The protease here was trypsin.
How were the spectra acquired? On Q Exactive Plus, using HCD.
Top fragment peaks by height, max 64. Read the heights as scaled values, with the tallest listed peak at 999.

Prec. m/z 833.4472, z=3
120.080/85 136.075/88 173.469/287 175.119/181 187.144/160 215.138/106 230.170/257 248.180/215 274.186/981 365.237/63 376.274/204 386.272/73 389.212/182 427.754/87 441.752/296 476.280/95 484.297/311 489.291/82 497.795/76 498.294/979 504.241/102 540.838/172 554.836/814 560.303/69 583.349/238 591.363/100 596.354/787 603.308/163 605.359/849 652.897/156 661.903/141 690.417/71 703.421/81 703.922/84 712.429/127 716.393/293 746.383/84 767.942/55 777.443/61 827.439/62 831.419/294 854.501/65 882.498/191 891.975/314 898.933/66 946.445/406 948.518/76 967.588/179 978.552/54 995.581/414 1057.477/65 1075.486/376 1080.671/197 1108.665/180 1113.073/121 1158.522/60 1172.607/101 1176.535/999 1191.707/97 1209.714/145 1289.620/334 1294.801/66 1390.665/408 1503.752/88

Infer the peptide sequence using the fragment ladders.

The neutral mass calculated from the precursor m/z 833.4472 and charge 3+ is 2497.320 Da.

From the C-terminus, the y series, with water plus one proton (19.018) as its origin:
y1 175.119: +156.101 = R
y2 274.186: +99.067 = V
y3 389.212: +115.026 = D
y4 504.241: +115.029 = D
y5 603.308: +99.067 = V
y6 716.393: +113.085 = L/I
y7 831.419: +115.026 = D
y8 946.445: +115.026 = D
y9 1075.486: +129.041 = E
y10 1176.535: +101.049 = T
y11 1289.620: +113.085 = L/I
y12 1390.665: +101.045 = T
y13 1503.752: +113.087 = L/I
How far from the last y ion to MH+? 994.58 = a stretch of undetermined residues

b ions read from the N-terminal end; the starting point is a proton (1.007):
b1 386.272: +385.265 = R with the terminal +229.16
b 882.498: +496.226 = a stretch of undetermined residues
b 995.581: +113.083 = L/I
b 1108.665: +113.084 = L/I
b 1209.714: +101.049 = T

The steps fix [+229.1629]-R<496.226>LLTLTEDDLVDDVR, where a mass stands for residues that they leave open. Mass does not tell L from I, so L stands for either.

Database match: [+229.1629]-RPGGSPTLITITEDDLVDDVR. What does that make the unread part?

The gap of 496.226 is PGGSPT, calculated 496.228.
Its calculated mass is 2497.323 Da, and the precursor gives 2497.320.

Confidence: 0.99
Labelled peaks: 1176.535 y10, 274.186 y2, 498.294 b8^2, 605.359 b10^2, 554.836 b9^2, 596.354 b10-H2O^2, 995.581 b8, 1390.665 y12, 946.445 y8, 1075.486 y9, 1289.620 y11, 891.975 b15^2, 441.752 b7^2, 831.419 y7, 716.393 y6, 230.170 tag ion, 1080.671 a9, 882.498 b7, 389.212 y3, 175.119 y1, 1108.665 b9, 967.588 a8, 603.308 y5, 187.144 int(TL-CO), 652.897 b11-H2O^2, 1209.714 b10, 661.903 b11^2, 712.429 b12^2, 1113.073 b19^2, 215.138 int(TL), 504.241 y4, 1191.707 b10-H2O, 1503.752 y13, 703.922 b12-H2O^2 iso1, 489.291 b8-H2O^2, 703.421 b12-H2O^2, 948.518 b16^2, 386.272 b1, 854.501 a7, 1057.477 y9-H2O, 827.439 precursor-H2O^3, 1158.522 y10-H2O, 767.942 b13-H2O^2, 978.552 b8-NH3